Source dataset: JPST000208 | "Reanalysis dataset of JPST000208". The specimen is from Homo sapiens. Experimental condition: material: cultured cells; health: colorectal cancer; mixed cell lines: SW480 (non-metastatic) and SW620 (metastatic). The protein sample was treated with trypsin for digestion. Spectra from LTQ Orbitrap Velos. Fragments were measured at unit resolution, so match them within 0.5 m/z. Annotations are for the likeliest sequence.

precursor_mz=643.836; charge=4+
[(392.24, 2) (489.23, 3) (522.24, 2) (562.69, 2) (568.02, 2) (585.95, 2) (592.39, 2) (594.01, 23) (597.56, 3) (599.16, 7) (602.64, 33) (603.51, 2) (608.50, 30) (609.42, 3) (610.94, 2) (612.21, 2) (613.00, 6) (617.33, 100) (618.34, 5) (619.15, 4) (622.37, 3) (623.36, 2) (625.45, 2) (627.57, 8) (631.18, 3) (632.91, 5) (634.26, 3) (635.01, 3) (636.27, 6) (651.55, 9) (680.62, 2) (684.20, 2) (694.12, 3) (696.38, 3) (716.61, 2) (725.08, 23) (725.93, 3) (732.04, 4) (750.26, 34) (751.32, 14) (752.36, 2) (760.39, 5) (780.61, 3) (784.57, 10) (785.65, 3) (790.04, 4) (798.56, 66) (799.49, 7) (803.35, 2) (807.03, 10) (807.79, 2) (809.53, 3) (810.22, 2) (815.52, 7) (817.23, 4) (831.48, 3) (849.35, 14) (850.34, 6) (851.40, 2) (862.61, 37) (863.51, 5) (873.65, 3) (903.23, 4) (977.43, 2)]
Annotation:
mz,ion
594.01,b11^2+
599.16,b6-18
608.50,b16^3+
617.33,b6
618.34,b6 13C
627.57,y12-18^2+ or y12-17^2+
651.55,b12^2+
725.08,b13^2+
750.26,y8
798.56,b14^2+
849.35,y9
850.34,y9 13C
862.61,b15^2+
Rank 1: SRQGSTQGRLDDFFKVTGSLSSAK - firm
Mods: none | Formula: C109H178N34O38 | Monoisotopic mass: 2571.3041 Da | Bond coverage: 7 of 23 | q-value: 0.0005 | Observed mass: 2571.315 Da